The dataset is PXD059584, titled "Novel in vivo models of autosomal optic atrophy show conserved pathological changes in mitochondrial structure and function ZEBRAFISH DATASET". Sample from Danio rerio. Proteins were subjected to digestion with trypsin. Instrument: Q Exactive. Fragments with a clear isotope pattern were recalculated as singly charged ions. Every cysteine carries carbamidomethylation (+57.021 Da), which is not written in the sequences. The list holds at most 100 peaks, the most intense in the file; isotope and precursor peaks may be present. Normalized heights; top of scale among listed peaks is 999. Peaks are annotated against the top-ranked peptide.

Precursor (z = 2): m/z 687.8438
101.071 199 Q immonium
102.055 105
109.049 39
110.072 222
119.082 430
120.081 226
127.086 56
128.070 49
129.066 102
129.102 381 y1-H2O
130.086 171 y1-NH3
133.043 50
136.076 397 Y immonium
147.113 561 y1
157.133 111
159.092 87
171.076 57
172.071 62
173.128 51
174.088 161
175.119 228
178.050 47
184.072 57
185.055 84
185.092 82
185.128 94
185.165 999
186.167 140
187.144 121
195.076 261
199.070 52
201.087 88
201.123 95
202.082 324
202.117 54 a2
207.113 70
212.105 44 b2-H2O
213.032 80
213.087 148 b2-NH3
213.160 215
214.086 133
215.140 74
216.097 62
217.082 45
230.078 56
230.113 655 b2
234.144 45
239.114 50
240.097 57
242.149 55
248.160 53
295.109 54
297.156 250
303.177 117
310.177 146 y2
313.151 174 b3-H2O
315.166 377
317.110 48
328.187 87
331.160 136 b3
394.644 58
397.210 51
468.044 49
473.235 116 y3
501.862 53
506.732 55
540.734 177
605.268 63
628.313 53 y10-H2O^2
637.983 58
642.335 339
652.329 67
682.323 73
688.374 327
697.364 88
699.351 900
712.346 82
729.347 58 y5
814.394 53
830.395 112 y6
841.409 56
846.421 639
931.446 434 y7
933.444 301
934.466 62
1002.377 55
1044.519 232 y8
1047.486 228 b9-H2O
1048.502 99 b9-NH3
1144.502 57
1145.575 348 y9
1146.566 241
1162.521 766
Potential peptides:
* TQTLTTQQYYK - good, 90%
Molecular formula: C61H95N15O21
Theoretical neutral mass: 1373.6827 Da
Intensity explained: 30%
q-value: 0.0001
Taxon: Danio rerio
Precursor neutral mass: 1373.673 Da
Stretches of unproven order: T1-Q2